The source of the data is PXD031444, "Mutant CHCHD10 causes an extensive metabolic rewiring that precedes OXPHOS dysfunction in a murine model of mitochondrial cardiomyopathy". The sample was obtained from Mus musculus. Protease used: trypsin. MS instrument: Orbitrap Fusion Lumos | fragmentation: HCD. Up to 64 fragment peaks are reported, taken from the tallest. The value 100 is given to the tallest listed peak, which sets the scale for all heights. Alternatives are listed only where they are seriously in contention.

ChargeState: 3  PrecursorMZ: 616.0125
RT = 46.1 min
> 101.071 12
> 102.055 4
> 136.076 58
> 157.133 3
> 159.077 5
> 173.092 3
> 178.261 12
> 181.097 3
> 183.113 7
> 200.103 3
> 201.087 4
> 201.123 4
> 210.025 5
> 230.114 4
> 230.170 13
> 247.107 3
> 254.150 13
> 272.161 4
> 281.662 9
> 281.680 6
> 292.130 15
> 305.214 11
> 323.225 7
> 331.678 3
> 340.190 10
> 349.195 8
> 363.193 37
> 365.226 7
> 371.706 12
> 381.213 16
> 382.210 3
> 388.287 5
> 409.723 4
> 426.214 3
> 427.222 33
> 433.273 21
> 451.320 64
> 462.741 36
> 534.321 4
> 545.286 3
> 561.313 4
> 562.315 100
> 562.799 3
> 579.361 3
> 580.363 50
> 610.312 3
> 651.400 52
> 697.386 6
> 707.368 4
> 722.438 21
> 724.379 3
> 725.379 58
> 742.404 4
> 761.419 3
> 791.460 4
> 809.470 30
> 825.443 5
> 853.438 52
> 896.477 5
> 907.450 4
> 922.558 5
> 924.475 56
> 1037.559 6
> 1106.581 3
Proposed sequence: [TMTpro]-QEYQALSAAEK[TMTpro]
Confidence in the match: near certain
Explained intensity: 73%; Bond coverage: 10 of 10; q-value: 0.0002; Species: Mus musculus; Observed mass: 1845.016 Da; Residues whose order the peaks leave open: none
Fragment ions:
> 101.071 12 = immonium Q
> 102.055 4 = immonium E
> 136.076 58 = immonium Y
> 157.133 3 = none
> 159.077 5 = int(SA)
> 173.092 3 = int(AE-CO)
> 178.261 12 = none
> 181.097 3 = none
> 183.113 7 = int(LS-H2O)
> 200.103 3 = int(QA)
> 201.087 4 = int(AE)
> 201.123 4 = int(LS)
> 210.025 5 = none
> 230.114 4 = int(SAA)
> 230.170 13 = none
> 247.107 3 = none
> 254.150 13 = int(ALS-H2O)
> 272.161 4 = int(ALS)
> 281.662 9 = none
> 281.680 6 = y2-H2O^2+
> 292.130 15 = int(YQ)
> 305.214 11 = tag ion
> 323.225 7 = none
> 331.678 3 = none
> 340.190 10 = none
> 349.195 8 = none
> 363.193 37 = none
> 365.226 7 = none
> 371.706 12 = none
> 381.213 16 = none
> 382.210 3 = none
> 388.287 5 = none
> 409.723 4 = none
> 426.214 3 = none
> 427.222 33 = none
> 433.273 21 = b1
> 451.320 64 = y1
> 462.741 36 = none
> 534.321 4 = a2
> 545.286 3 = b2-NH3
> 561.313 4 = none
> 562.315 100 = b2
> 562.799 3 = none
> 579.361 3 = none
> 580.363 50 = y2
> 610.312 3 = none
> 651.400 52 = y3
> 697.386 6 = a3
> 707.368 4 = none
> 722.438 21 = y4
> 724.379 3 = none
> 725.379 58 = b3
> 742.404 4 = none
> 761.419 3 = none
> 791.460 4 = y5-H2O
> 809.470 30 = y5
> 825.443 5 = a4
> 853.438 52 = b4
> 896.477 5 = a5
> 907.450 4 = b5-NH3
> 922.558 5 = y6
> 924.475 56 = b5
> 1037.559 6 = b6
> 1106.581 3 = b7-H2O